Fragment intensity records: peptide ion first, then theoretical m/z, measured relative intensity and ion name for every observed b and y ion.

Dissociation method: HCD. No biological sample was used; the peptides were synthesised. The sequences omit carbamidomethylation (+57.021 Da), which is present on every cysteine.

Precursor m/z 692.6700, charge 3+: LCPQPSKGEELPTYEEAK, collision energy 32
- 147.113 9 [y1]
- 218.150 16 [y2]
- 274.122 47 [b2]
- 419.203 19 [y7²⁺]
- 476.235 6 [y4]
- 639.298 13 [y5]
- 697.346 6 [y12²⁺]
- 740.346 10 [y6]
- 740.862 4 [y13²⁺]
- 789.388 100 [y14²⁺]
- 837.399 78 [y7]
- 853.418 6 [y15²⁺]
- 901.944 53 [y16²⁺]
- 950.483 5 [y8]
- 1265.590 19 [y11]
- 1577.769 21 [y14]

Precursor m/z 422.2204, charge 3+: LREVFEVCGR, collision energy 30
- 175.119 10 [y1]
- 196.589 8 [y3²⁺]
- 232.140 22 [y2]
- 246.123 7 [y4²⁺]
- 270.192 4 [b2]
- 323.190 1 [b5²⁺]
- 392.171 100 [y3]
- 399.235 21 [b3]
- 491.239 67 [y4]
- 498.303 61 [b4]
- 620.282 36 [y5]
- 645.372 42 [b5]
- 767.350 4 [y6]
- 774.414 56 [b6]
- 873.483 2 [b7]

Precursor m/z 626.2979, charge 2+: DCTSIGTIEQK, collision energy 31
- 147.113 34 [y1]
- 275.171 25 [y2]
- 276.065 56 [b2]
- 377.113 14 [b3]
- 404.214 20 [y3]
- 517.298 9 [y4]
- 675.367 100 [y6]
- 788.451 33 [y7]
- 875.483 50 [y8]
- 976.531 48 [y9]

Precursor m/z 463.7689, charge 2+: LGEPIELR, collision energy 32
- 171.113 31 [b2]
- 175.119 9 [y1]
- 265.668 1 [y4²⁺]
- 288.203 22 [y2]
- 300.155 8 [b3]
- 314.195 37 [y5²⁺]
- 378.716 1 [y6²⁺]
- 397.208 1 [b4]
- 417.246 20 [y3]
- 510.292 1 [b5]
- 530.330 15 [y4]
- 627.382 100 [y5]
- 639.335 1 [b6]
- 756.425 8 [y6]
- 813.446 39 [y7]

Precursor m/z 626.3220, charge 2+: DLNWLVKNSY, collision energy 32
- 182.081 35 [y1]
- 229.118 65 [b2]
- 269.113 24 [y2]
- 343.161 78 [b3]
- 383.156 16 [y3]
- 455.245 1 [y7²⁺]
- 492.269 1 [b8²⁺]
- 511.251 100 [y4]
- 529.241 33 [b4]
- 535.785 2 [b9²⁺]
- 610.320 72 [y5]
- 642.325 13 [b5]
- 723.404 56 [y6]
- 741.393 8 [b6]
- 909.483 26 [y7]
- 983.531 9 [b8]
- 1023.526 12 [y8]
- 1070.563 6 [b9]

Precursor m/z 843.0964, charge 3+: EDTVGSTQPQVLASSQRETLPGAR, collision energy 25
- 175.119 1 [y1]
- 245.077 13 [b2]
- 346.124 38 [b3]
- 400.230 1 [y4]
- 445.193 10 [b4]
- 502.214 5 [b5]
- 557.802 2 [y10²⁺]
- 589.246 5 [b6]
- 601.318 6 [y11²⁺]
- 614.362 1 [y6]
- 636.836 8 [y12²⁺]
- 690.294 3 [b7]
- 693.378 11 [y13²⁺]
- 742.913 3 [y14²⁺]
- 743.405 5 [y7]
- 806.942 3 [y15²⁺]
- 818.353 6 [b8]
- 855.468 100 [y16²⁺]
- 919.498 22 [y17²⁺]
- 970.021 24 [y18²⁺]
- 1013.537 19 [y19²⁺]
- 1042.048 76 [y20²⁺]
- 1091.582 7 [y21²⁺]
- 1142.106 2 [y22²⁺]

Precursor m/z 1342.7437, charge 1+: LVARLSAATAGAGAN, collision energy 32
- 133.061 7 [y1]
- 213.160 36 [b2]
- 284.197 20 [b3]
- 389.178 14 [y5]
- 440.298 100 [b4]
- 460.215 11 [y6]
- 553.382 20 [b5]
- 561.263 12 [y7]
- 632.300 11 [y8]
- 640.414 23 [b6]
- 711.451 29 [b7]
- 782.488 22 [b8]
- 883.536 31 [b9]
- 954.573 20 [b10]
- 1011.595 15 [b11]
- 1059.554 14 [y12]
- 1082.632 15 [b12]
- 1130.591 10 [y13]
- 1139.653 15 [b13]
- 1210.690 58 [b14]

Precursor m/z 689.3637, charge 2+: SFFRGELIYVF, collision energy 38
- 166.086 37 [y1]
- 235.108 3 [b2]
- 265.155 24 [y2]
- 362.674 2 [b6²⁺]
- 382.176 1 [b3]
- 419.216 3 [b7²⁺]
- 538.277 8 [b4]
- 595.299 1 [b5]
- 724.341 37 [b6]
- 837.425 76 [b7]
- 950.509 100 [b8]
- 1113.573 50 [b9]
- 1143.620 1 [y9]
- 1212.641 2 [b10]

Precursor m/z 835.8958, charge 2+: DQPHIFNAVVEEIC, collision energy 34
- 179.048 100 [y1]
- 244.093 6 [b2]
- 292.133 47 [y2]
- 341.146 1 [b3]
- 421.175 2 [y3]
- 426.704 2 [b7²⁺]
- 462.222 19 [b8²⁺]
- 478.204 18 [b4]
- 511.756 15 [b9²⁺]
- 550.218 2 [y4]
- 561.291 6 [b10²⁺]
- 591.289 21 [b5]
- 625.812 2 [b11²⁺]
- 649.286 1 [y5]
- 690.333 1 [b12²⁺]
- 738.357 7 [b6]
- 852.400 7 [b7]
- 923.437 30 [b8]
- 1022.505 32 [b9]
- 1121.574 10 [b10]
- 1250.616 5 [b11]
- 1379.659 2 [b12]

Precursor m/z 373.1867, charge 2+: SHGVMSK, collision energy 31
- 147.113 56 [y1]
- 225.098 100 [b2]
- 234.145 49 [y2]
- 282.120 33 [b3]
- 329.671 72 [y6²⁺]
- 365.185 32 [y3]
- 381.188 38 [b4]
- 464.254 5 [y4]
- 512.229 18 [b5]
- 521.275 68 [y5]
- 599.261 2 [b6]
- 658.334 2 [y6]

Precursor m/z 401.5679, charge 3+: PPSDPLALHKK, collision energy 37
- 147.113 31 [y1]
- 275.208 16 [y2]
- 282.145 7 [b3]
- 397.172 100 [b4]
- 412.267 21 [y3]
- 494.225 26 [b5]
- 525.351 8 [y4]
- 596.388 18 [y5]
- 607.309 7 [b6]
- 806.525 8 [y7]

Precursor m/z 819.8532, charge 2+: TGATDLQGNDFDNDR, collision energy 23
- 159.076 8 [b2]
- 175.119 9 [y1]
- 230.114 16 [b3]
- 290.146 8 [y2]
- 404.189 8 [y3]
- 446.188 20 [b5]
- 519.216 16 [y4]
- 559.272 42 [b6]
- 597.263 9 [y10²⁺]
- 666.284 10 [y5]
- 687.331 29 [b7]
- 705.300 17 [y12²⁺]
- 740.819 9 [y13²⁺]
- 781.311 24 [y6]
- 895.354 12 [y7]
- 952.375 100 [y8]
- 1080.434 47 [y9]
- 1120.491 9 [b11]
- 1193.518 22 [y10]
- 1308.545 20 [y11]